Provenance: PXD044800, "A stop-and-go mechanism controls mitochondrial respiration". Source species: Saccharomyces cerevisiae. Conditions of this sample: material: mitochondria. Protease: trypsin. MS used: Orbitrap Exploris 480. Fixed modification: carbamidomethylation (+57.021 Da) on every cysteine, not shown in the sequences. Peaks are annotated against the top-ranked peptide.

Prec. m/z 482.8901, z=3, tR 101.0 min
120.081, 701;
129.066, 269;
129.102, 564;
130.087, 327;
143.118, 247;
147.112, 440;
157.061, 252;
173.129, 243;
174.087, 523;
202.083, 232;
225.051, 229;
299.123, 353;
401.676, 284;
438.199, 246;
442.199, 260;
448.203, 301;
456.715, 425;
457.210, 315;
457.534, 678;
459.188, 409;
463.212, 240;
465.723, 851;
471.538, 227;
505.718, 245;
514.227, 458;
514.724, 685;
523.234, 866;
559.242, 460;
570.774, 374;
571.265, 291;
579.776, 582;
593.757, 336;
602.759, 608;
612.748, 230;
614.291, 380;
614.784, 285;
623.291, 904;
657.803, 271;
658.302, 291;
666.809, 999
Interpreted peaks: no ion series assigned
Proposed sequence: not identified